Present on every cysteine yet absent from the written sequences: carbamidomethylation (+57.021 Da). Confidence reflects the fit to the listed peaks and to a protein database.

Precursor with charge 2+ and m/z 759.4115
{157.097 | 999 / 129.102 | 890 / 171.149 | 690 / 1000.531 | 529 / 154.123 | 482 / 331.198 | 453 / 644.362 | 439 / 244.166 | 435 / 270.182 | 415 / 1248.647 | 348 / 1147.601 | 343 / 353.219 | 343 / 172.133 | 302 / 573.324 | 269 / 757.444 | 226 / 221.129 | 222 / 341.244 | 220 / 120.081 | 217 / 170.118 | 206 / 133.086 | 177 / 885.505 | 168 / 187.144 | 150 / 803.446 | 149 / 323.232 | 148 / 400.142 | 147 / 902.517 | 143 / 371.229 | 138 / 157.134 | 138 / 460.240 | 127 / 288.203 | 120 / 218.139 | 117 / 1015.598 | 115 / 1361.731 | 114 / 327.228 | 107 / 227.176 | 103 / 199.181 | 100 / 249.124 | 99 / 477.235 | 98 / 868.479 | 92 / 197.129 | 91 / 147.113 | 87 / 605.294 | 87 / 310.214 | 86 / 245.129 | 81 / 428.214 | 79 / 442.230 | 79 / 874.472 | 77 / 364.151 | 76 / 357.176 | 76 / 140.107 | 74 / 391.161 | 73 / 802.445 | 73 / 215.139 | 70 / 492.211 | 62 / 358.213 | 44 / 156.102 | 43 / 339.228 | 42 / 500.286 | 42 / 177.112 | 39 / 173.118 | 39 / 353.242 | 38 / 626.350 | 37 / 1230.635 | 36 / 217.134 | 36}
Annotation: 147.113 is y1, 244.166 is y2, 331.198 is y3, 460.240 is y4, 573.324 is y5, 644.362 is y6, 757.444 is y7, 885.505 is y8, 1000.531 is y9, 1147.601 is y10, 1248.647 is y11, 1361.731 is y12, 157.097 is b1, 270.182 is b2, 371.229 is b3, 874.472 is b7, 442.230 is y4-H2O, 626.350 is y6-H2O, 868.479 is y8-NH3, 1230.635 is y11-H2O, 353.219 is b3-H2O, 500.286 is b4-H2O, 129.102 is a1, 187.144 is int(LT-CO), 197.129 is int(LT-H2O), 215.139 is int(LT), 221.129 is int(TF-CO), 249.124 is int(TF), 357.176 is int(DQL), 364.151 is int(TFD), 391.161 is int(FDQ), 428.214 is int(DQLA), 477.235 is int(LTFD), 492.211 is int(TFDQ), 120.081 is imm(F)
Likeliest peptide: [Carbamyl]-ILTFDQLALESPK
Conf.: probable, 85%
Runners-up: none of these - outside chance, 15%
Modifications: carbamylation on the N-terminus
Mass error: -3.5 ppm
Matched intensity: 66%
Bonds covered: 12 of 12
Taxon: Mus musculus
Measured neutral mass: 1516.808 Da
Residues the ladder does not order: none

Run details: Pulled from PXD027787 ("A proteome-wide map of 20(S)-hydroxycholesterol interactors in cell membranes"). In terms of species, the sample is from Mus musculus. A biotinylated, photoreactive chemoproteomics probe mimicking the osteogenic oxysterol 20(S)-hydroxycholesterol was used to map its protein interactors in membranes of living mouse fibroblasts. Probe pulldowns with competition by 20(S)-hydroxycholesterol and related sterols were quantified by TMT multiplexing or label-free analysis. Conditions of this sample: strain: NIH3T3; material: cell lysate; extract: biotinylated 20(S)-hydroxycholesterol probe pulldown. Protein cleavage by trypsin. MS2 fragmentation method: HCD.